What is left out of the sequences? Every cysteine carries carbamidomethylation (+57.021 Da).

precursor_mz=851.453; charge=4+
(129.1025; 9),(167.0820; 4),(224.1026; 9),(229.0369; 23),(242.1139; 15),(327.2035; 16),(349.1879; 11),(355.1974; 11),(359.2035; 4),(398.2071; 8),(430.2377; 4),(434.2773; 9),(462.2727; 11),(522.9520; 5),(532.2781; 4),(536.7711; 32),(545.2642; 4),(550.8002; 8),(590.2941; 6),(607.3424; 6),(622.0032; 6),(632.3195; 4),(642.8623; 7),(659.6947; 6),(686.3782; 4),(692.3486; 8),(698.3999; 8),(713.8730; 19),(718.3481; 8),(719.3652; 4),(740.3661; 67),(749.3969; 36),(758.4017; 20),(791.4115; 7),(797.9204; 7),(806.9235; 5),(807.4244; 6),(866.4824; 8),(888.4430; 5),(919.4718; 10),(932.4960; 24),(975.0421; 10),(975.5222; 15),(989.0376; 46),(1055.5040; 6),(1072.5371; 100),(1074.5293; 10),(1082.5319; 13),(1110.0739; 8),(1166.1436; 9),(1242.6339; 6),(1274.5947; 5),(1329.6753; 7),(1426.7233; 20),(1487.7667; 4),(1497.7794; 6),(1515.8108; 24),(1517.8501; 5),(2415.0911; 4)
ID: RLNNLSPAPHLASGSPPPGLPSGLPSGLQSGSPSR - 0.99
Calculated mass: 3401.7804 Da
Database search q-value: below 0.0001
From protein: SRC kinase signaling inhibitor 1 (SRCIN1, Q9C0H9)
Neutral mass: 3401.783 Da
Stretches of unproven order: R1-S6, P7-A8, P9-H10, G14-S15, P17-G19, G23-L24, P25-S26, G27-L28, S30-S32, P33-R35
Peaks accounted for:
359.2035: y3
590.2941: y6
718.3481: y7
888.4430: y9
1072.5371: y11
536.7711: y11++
1242.6339: y13
1329.6753: y14
1426.7233: y15
713.8730: y15++
698.3999: b6
866.4824: b8
550.8002: b10++
607.3424: b11++
642.8623: b12++
686.3782: b13++
1515.8108: b15
758.4017: b15++
806.9235: b16++
932.4960: b19++
622.0032: b19+++
989.0376: b20++
659.6947: b20+++
1166.1436: b24++
1055.5040: y11-NH3
1497.7794: b15-H2O
749.3969: b15-H2O++
797.9204: b16-H2O++
224.1026: internal GSP-H2O
242.1139: internal GSP
349.1879: internal PPPG
355.1974: internal GLPS
462.2727: internal PPPGL
807.4244: b16++ iso1

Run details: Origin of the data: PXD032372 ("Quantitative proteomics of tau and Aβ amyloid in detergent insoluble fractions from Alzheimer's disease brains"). The sample under study is from Homo sapiens. Recorded for this sample: material: frontal cortex; clinical group: Alzheimer's disease. The digest was prepared with trypsin. Acquisition details: instrument Orbitrap Eclipse, fragmentation HCD.